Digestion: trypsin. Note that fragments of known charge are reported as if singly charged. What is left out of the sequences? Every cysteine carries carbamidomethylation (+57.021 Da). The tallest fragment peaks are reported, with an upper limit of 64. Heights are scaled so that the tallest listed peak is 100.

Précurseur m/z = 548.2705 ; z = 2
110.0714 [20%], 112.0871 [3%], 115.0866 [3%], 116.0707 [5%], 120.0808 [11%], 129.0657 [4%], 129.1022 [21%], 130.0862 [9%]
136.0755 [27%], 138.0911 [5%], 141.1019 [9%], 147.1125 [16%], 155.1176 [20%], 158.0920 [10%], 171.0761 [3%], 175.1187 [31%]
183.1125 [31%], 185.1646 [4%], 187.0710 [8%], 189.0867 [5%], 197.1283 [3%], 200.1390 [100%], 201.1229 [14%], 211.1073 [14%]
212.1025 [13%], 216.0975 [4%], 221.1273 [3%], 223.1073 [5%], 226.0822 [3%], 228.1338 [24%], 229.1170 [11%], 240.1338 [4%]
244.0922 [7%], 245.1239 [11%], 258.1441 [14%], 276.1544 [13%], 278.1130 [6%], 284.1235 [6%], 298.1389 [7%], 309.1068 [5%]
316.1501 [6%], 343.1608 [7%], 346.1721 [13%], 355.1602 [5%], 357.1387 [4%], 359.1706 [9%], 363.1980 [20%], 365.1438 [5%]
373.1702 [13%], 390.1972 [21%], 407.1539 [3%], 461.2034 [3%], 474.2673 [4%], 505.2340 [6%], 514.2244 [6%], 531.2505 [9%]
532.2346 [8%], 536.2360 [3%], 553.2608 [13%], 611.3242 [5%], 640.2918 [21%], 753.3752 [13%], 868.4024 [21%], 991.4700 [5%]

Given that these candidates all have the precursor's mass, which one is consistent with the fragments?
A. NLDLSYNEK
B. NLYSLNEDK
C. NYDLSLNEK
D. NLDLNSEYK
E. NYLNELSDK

A
Matched ions (b and y): 9 for A, 4 for B, 4 for C, 6 for D and 3 for E.

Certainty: 0.99
Explained peaks: a2 = 200.1390, internal LS-18 = 183.1125, immonium Y = 136.0755, b2 = 228.1338, y5 = 640.2918, y7 = 868.4024, y3 = 390.1972, y1-18 = 129.1022, y1 = 147.1125, internal LS = 201.1229, y2-18 = 258.1441, b2-17 = 211.1073, y3-17 = 373.1702, y4 = 553.2608, y6 = 753.3752, y2 = 276.1544, internal LD = 229.1170, y1-17 = 130.0862, b3 = 343.1608, internal DLS-18 = 298.1389, internal NE = 244.0922, internal DLS = 316.1501, internal YN = 278.1130, internal SYN = 365.1438, internal NE-28 = 216.0975, y4-17 = 536.2360, internal YNE = 407.1539, internal NE-18 = 226.0822